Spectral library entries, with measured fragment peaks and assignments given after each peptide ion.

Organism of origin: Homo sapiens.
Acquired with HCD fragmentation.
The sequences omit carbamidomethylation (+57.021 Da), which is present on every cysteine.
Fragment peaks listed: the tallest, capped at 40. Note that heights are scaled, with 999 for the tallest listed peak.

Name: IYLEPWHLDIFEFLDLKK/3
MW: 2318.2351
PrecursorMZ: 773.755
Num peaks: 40
110.07 112 Imm-H
120.08 197 Imm-F
129.10 318 y1-H2O
136.08 762 Imm-Y
147.11 79 y1
215.14 69 int. LE-CO
242.19 64 int. LK
243.14 106 int. LE
245.08 77
249.16 999 a2
256.15 68 int. PW-CO
263.14 98
275.21 116 y2
277.16 603 b2
284.14 67 int. PW
337.05 226
388.30 151 y3
390.24 76 b3
421.20 115 int. PWH
464.20 62
503.32 74 y4
649.31 85 int. PWHLD
663.33 64
750.44 105
759.43 165 y12²⁺
762.40 64 int. PWHLDI
763.49 93
865.47 74
891.44 70
892.51 113
901.00 472 y14²⁺
936.51 80
956.51 164 y15-H2O²⁺
1022.06 194 y16²⁺
1039.59 134 y8
1103.60 150 y17²⁺
1106.61 84
1267.70 181 y10
1380.79 172 y11
1517.85 99 y12
Match confidence: confident, 99%

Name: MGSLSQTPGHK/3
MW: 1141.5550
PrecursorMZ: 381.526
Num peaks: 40
110.07 299 Imm-H
129.10 155 y1-H2O
138.07 57
147.11 107 y1
156.08 97
173.13 267 int. SL-CO
189.07 69 b2
195.09 127 int. GH
201.12 130 int. SL
210.62 90
212.14 84
216.10 84 int. SQ
219.63 71 y4²⁺
240.13 205
258.09 87 b3-H2O
266.16 223 y2-H2O
276.10 89 b3
284.17 169 y2
292.14 214 int. PGH
306.16 71
310.15 152
341.19 131 y3
351.18 65
368.69 61 y7-H2O²⁺
369.19 61
378.20 63
420.24 232 y4-H2O
434.23 61
438.25 999 y4
521.28 66 y5-H2O
539.30 220 y5
632.32 66
650.33 131 y6-NH3
651.32 91
667.36 61 y6
701.34 58
719.36 76
736.37 174 y7-H2O
737.37 58
754.39 351 y7
Match confidence: confident, 99%